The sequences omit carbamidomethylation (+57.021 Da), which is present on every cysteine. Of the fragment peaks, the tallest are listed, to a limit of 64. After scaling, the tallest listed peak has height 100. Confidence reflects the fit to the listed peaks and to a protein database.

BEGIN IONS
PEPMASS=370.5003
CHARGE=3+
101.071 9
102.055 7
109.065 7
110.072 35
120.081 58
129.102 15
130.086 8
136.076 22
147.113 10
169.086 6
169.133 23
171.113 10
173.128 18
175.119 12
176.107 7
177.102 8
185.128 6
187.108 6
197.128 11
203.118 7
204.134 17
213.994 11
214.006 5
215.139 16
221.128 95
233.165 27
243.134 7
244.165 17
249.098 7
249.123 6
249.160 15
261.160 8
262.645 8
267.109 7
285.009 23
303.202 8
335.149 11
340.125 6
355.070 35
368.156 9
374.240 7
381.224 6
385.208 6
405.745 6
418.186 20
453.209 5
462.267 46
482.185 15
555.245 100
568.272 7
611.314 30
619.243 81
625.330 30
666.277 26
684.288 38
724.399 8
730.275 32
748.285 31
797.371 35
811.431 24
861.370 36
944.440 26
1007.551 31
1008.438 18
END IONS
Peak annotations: y1 at 175.119, y2 at 335.149, y3 at 482.185, y4 at 619.243, y5 at 748.285, y6 at 861.370, y7 at 1008.438, b2 at 249.123, y3-CH4SO at 418.186, y5-CH4SO at 684.288, y5-H2O at 730.275, y6-CH4SO at 797.371, y7-CH4SO at 944.440, a2 at 221.128, parent++ at 555.245, immonium E at 102.055, immonium H at 110.072, immonium F at 120.081
Top hit: TFLEHM(+15.99)CR (0.99)
Mods: oxidation on M6 | Formula: C46H72N14O14S2 | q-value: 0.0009 | Source protein: Pyruvate kinase PKM (PKM, P14618) | Location: 25-32 | Precursor neutral mass: 1108.479 Da | Cleavage: one end was not made by the enzyme

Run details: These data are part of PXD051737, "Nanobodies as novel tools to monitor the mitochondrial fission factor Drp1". Sample: Homo sapiens. Recorded for this sample: strain: U2OS; material: cell lysate pull-down (bound fraction); extract: nanotrap immunoprecipitation. The sample was digested using trypsin. MS instrument: Q Exactive HF. The software merged each recognised isotope cluster into one peak at charge 1.